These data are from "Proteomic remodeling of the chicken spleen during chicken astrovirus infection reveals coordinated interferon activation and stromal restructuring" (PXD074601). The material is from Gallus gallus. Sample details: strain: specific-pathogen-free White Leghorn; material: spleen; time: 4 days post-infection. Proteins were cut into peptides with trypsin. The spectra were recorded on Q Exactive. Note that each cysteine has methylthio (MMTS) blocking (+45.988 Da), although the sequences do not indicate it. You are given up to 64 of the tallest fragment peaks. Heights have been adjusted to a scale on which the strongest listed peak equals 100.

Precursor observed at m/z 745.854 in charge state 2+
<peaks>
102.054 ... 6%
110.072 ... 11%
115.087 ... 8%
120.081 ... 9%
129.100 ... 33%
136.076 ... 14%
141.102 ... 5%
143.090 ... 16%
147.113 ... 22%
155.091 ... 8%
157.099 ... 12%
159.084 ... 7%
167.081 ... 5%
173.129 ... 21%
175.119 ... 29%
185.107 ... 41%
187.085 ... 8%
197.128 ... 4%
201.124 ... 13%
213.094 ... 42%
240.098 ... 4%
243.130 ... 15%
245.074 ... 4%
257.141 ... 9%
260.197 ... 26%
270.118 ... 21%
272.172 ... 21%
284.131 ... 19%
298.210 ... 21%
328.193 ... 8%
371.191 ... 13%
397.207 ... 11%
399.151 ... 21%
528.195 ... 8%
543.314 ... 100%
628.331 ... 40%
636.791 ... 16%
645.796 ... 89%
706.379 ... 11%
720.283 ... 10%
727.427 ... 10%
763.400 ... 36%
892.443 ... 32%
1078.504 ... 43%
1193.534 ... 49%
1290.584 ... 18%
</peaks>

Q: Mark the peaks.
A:
102.054: imm. E
136.076: imm. Y
147.113: y1
173.129: a2
201.124: b2
260.197: y2
397.207: int. PGEL
399.151: int. PDGE
528.195: int. PDGEE
543.314: y5
636.791: y12-H2O^2
645.796: y12^2
706.379: y6
763.400: y7
892.443: y8
1078.504: y10
1193.534: y11
1290.584: y12

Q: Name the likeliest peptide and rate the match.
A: LSPDGEEGYPGELK (99%)

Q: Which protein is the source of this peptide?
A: Aldose 1-epimerase (GALM, A0A8V0YZL3), residues 134 to 147.